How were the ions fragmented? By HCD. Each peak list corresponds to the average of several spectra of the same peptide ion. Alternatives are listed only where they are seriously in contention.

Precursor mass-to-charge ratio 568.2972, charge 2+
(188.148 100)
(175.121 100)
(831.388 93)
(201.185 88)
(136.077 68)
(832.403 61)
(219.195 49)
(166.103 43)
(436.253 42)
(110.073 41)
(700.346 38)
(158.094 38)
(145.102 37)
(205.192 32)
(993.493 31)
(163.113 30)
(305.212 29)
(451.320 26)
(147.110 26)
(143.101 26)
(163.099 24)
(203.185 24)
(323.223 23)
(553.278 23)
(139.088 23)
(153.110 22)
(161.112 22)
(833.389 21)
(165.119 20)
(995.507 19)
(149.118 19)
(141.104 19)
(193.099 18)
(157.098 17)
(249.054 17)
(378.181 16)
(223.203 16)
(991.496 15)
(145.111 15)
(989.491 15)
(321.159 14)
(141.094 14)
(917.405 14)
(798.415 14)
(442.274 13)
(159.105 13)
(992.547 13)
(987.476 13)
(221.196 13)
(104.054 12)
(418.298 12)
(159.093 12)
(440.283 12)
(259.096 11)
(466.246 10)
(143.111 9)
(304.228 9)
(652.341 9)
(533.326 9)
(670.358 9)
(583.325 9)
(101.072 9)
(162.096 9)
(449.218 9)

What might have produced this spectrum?
1. [iTRAQ8plex]-MFSAGYR (0.99)

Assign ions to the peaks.
175.121 y1 | 466.246 y4 | 553.278 y5 | 700.346 y6 | 436.253 b1 | 583.325 b2 | 670.358 b3 | 798.415 b5 | 158.094 y1-NH3 | 321.159 y2-NH3 | 378.181 y3-NH3 | 449.218 y4-NH3 | 652.341 b3-H2O | 104.054 immonium M | 136.077 immonium Y | 305.212 whole tag

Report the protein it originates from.
Outer membrane protein W (ompW, P0A915), residues 205 to 211.

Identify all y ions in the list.
y1, y4, y5 and y6.